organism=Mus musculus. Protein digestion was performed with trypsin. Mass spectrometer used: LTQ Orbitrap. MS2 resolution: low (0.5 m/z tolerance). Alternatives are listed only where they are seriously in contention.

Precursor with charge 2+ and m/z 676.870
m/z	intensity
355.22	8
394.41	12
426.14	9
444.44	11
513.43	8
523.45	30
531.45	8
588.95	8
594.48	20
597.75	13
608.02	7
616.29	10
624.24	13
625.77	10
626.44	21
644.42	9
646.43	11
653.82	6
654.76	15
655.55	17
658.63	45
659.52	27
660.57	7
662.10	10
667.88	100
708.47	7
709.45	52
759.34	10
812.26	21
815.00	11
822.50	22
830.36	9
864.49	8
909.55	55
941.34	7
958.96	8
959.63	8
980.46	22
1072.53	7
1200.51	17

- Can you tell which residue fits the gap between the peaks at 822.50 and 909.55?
  They sit 87.05 apart, and that matches serine (S) (residue mass 87.03).

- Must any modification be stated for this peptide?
  Yes. To report: a heavy SILAC label on K13.

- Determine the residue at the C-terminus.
  K, lysine.

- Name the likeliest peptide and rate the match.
  * SATLASIDAELQK[Label:13C(6)]	99%

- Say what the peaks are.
  y3 = 394.41; y4 = 523.45; y5 = 594.48; y6 = 709.45; y7 = 822.50; y8 = 909.55; y9 = 980.46; b5 = 444.44; b6 = 531.45; b7 = 644.42; b8 = 759.34; b9 = 830.36; b10 = 959.63; b11 = 1072.53; b12 = 1200.51; y11-H2O 2+ = 588.95; b5-H2O = 426.14; b6-H2O = 513.43; b7-H2O = 626.44; b10-H2O = 941.34; b4-H2O or y6 2+ = 355.22; precursor-H2O 2+ = 667.88

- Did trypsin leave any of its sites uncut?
  None were missed.